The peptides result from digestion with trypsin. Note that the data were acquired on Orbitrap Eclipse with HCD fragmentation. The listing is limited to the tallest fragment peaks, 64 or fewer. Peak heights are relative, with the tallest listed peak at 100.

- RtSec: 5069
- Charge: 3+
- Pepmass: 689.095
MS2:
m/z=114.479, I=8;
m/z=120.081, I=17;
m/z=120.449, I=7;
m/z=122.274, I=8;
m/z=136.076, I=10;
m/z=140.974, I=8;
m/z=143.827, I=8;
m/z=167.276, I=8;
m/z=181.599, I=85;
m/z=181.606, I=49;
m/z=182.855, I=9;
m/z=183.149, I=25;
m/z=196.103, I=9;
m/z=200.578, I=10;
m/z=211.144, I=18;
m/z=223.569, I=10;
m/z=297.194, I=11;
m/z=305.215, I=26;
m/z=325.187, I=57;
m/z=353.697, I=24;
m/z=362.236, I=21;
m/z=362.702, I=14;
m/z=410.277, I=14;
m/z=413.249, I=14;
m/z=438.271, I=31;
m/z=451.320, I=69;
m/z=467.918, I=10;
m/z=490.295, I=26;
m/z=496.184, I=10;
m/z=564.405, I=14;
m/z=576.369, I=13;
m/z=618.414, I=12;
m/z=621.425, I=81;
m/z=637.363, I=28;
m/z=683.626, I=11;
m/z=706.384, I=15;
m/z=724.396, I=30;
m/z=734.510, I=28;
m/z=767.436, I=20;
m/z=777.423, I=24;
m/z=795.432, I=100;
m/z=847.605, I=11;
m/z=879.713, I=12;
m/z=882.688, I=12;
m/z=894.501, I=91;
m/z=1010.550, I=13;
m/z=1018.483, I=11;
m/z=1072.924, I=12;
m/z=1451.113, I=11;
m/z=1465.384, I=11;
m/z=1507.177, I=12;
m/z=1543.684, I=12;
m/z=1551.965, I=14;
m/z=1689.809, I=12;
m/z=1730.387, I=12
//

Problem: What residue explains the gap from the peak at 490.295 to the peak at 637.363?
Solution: The difference is 147.068, which corresponds to phenylalanine (F), residue mass 147.068.

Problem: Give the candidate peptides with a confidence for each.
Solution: (tmtpro)-GQFSAVPLNLIGLK(tmtpro) [99%]

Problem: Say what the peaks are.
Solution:
mz,ion
120.081,imm. F
183.149,int PL-CO
211.144,int PL
305.215,cleaved tag
325.187,int PLN
362.236,b1+
438.271,int PLNL
451.320,y1+
490.295,b2+
564.405,y2+
621.425,y3+
637.363,b3+
706.384,b4-H2O+
724.396,b4+
734.510,y4+
767.436,a5+
777.423,b5-H2O+
795.432,b5+
894.501,b6+

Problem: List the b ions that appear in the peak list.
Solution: b1, b2, b3, b4, b5 and b6.

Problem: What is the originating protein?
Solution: Phosphoserine aminotransferase (Psat1, Q99K85), residues 81 to 94.

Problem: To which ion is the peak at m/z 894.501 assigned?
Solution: The m/z 894.501 peak is b6+, meaning the first 6 residues (GQFSAV), charge 1+.